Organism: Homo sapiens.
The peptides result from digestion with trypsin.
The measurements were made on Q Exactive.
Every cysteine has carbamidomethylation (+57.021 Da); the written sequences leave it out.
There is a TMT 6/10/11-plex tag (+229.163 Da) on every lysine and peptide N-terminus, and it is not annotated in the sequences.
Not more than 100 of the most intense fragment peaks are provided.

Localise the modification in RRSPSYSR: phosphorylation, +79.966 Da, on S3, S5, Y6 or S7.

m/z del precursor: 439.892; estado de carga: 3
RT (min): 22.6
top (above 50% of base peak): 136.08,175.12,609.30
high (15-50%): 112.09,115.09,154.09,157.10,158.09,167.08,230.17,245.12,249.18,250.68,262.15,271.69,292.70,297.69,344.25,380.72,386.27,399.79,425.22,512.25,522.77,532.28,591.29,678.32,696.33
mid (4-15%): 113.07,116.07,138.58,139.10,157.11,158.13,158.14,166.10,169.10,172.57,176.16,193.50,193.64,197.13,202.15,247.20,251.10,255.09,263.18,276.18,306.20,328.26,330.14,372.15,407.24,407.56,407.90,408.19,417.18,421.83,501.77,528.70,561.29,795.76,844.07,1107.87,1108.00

Evidence: y4 at 512.25 and y5 at 609.30. Fits S3. Does not fit S5. The ion evidence from y3 at 425.22, y4 at 512.25 and y5 at 609.30 matches a modified S3 and not a modification on Y6. Evidence: y3 at 425.22, y4 at 512.25 and y5 at 609.30. Fits S3. Does not fit S7. The peptide is RRS[Phospho]PSYSR; the site is S3.

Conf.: 99%
Assignments:
  112.09 imm(R-NH3)
  136.08 imm(Y)
  157.11 y1-H2O
  158.09 y1-NH3
  175.12 y1
  193.64 b1++
  230.17 tag ion
  245.12 y2-NH3
  251.10 int. SY
  262.15 y2
  263.18 b2-NH3++
  271.69 b2++
  306.20 b3-H3PO4++
  386.27 b1
  407.24 p-H3PO4+++
  408.19 y3-NH3
  425.22 y3
  512.25 y4
  591.29 y5-H2O
  609.30 y5
  678.32 y6-H3PO4